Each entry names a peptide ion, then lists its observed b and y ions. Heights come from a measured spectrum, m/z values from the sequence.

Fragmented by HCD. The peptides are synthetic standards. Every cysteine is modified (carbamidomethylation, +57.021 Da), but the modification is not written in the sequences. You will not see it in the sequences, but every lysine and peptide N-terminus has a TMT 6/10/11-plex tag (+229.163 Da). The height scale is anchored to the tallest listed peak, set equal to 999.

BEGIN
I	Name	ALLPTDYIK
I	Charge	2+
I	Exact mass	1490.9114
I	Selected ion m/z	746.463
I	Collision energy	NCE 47
'301.207': 999 = b1
'376.276': 280 = y1
'414.291': 729 = b2
'489.360': 90 = y2
'527.375': 190 = b3
'652.423': 100 = y3
'767.450': 20 = y4
'840.503': 40 = b6
'868.498': 10 = y5
'965.551': 50 = y6
END

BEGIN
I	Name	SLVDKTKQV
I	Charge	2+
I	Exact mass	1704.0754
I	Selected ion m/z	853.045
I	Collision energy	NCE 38
'317.202': 470 = b1
'430.286': 360 = b2
'529.355': 280 = b3
'531.358': 999 = y5²⁺
'588.871': 120 = y6²⁺
'603.403': 230 = y3
'644.382': 789 = b4
'694.948': 120 = y8²⁺
'704.450': 210 = y4
'730.476': 390 = b7²⁺
'794.505': 460 = b8²⁺
'1001.640': 180 = b5
'1061.708': 460 = y5
'1102.687': 90 = b6
'1176.735': 250 = y6
'1275.804': 160 = y7
'1388.888': 90 = y8
END

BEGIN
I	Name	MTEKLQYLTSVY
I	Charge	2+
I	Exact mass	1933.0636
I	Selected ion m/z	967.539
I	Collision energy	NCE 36
'182.081': 40 = y1
'281.150': 30 = y2
'361.211': 90 = b1
'462.258': 50 = b2
'591.301': 110 = b3
'595.354': 999 = b6²⁺
'676.886': 959 = b7²⁺
'733.428': 689 = b8²⁺
'783.952': 430 = b9²⁺
'827.468': 220 = b10²⁺
'877.002': 20 = b11²⁺
'948.559': 120 = b4
'1061.643': 90 = b5
'1189.702': 150 = b6
'1352.765': 90 = b7
'1465.849': 40 = b8
'1472.820': 20 = y10
'1566.897': 20 = b9
END